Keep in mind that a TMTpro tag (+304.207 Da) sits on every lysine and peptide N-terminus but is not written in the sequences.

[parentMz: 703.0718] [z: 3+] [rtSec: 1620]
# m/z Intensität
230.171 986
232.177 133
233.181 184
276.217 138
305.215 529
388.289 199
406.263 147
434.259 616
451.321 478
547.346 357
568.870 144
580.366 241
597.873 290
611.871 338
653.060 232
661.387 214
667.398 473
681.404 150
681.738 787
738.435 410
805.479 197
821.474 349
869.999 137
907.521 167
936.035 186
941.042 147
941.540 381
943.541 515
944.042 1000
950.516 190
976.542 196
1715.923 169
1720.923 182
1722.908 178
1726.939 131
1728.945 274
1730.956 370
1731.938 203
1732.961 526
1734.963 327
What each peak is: 451.321 y1 +K | 580.366 y2 +E | 667.398 y3 +S | 738.435 y4 +A | 434.259 b1 +E | 547.346 b2 +L | 661.387 b3 +N | 611.871 b5(2+) +KE | 821.474 y5-CH4SO | 950.516 y6-CH4SO | 406.263 a1 | 681.738 precursor-CH4SO(3+) | 305.215 whole tag
Candidates, best first:
1. ELNKEM[+15.9949]ASEK, near certain
Mods: oxidation on M6
Formula: C72[13C]21H158N16[15N]6O29S
Mass error: +5.8 ppm
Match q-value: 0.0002
Taxon: Mus musculus
Neutral mass: 2106.194 Da

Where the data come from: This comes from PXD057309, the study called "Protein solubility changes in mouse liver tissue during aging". The sample was taken from Mus musculus. The study examines how protein solubility changes in mouse liver with age, profiling soluble and insoluble (insolubilome) protein fractions. Liver tissue fractions from mice of different ages were TMT 18-plex labelled, pooled and fractionated, so each run holds all conditions. The sample: run type: fraction series; material: liver; fraction: 40. Cleavage enzyme: trypsin. Instrument and fragmentation method: Orbitrap Exploris 480, HCD.